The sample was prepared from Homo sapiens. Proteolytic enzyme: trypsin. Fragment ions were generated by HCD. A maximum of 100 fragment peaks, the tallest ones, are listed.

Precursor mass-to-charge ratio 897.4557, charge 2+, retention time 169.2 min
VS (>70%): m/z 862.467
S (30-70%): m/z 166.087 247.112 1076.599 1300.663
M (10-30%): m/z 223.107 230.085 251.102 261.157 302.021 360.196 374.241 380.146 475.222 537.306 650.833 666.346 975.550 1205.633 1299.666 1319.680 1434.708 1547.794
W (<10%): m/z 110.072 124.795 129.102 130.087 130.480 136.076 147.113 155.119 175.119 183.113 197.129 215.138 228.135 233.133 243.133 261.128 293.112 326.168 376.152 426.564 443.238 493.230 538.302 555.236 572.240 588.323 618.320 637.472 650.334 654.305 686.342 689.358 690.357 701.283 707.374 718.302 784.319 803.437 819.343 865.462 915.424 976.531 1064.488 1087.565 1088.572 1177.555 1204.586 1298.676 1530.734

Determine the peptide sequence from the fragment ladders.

Precursor at m/z 897.4557 and 2+, hence neutral mass 1792.897 Da.

The y series is read from the C-terminus and starts from water plus a proton (19.018):
y1 147.113: +128.095 = K
y(n) 261.157: +114.044 = perhaps N, or G + G
y(n) 374.241: +113.084 = L/I
y(n) 537.306: +163.065 = Y
y(n) 666.346: +129.040 = E
y(n) 862.467: +196.121 = a gap (could be P + V, in either order)
y(n) 975.550: +113.083 = L/I
y(n) 1076.599: +101.049 = T
y(n) 1205.633: +129.034 = E
y(n) 1319.680: +114.047 = N
y(n) 1434.708: +115.028 = D
y(n) 1547.794: +113.086 = L/I
What remains between the final y ion and the whole peptide (MH+)? 246.11 = a gap (could be M(+15.99) + V, in either order)

b series read N-terminus first; origin at a proton (1.007):
b2 247.112: +246.105 = a gap (could be M(+15.99) + V, in either order)
b3 360.196: +113.084 = L/I
b4 475.222: +115.026 = D
b6 718.302: +243.080 = a gap (could be D + Q, or E + N, in either order)
b7 819.343: +101.041 = T

What the steps support is [246.105 Da]LDNETL[196.121 Da]EYL[114.044 Da]K; they leave the rest open. Each L may be isoleucine.

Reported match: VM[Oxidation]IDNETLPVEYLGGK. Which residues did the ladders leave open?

- VM[Oxidation]: calculated 246.104, observed 246.105
- PV: calculated 196.121, observed 196.121
- GG: calculated 114.043, observed 114.044
The peptide's calculated mass is 1792.892 Da.

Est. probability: 0.99
Fragment annotation: 862.467 is y8 | 247.112 is b2 | 1076.599 is y10 | 975.550 is y9 | 1547.794 is y14 | 261.157 is y3 | 537.306 is y5 | 1434.708 is y13 | 1319.680 is y12 | 475.222 is b4 | 666.346 is y6 | 1205.633 is y11 | 374.241 is y4 | 360.196 is b3 | 183.113 is b2-64 | 915.424 is b8-17 | 136.076 is immonium Y | 147.113 is y1 | 129.102 is y1-18 | 718.302 is b6 | 130.087 is y1-17 | 572.240 is b5-17 | 654.305 is b6-64 | 261.128 is int M[Oxidation]I | 376.152 is int M[Oxidation]ID | 228.135 is int LGG | 293.112 is int EY | 701.283 is b6-17 | 197.129 is int PV | 233.133 is int M[Oxidation]I-28 | 819.343 is b7 | 215.138 is int TL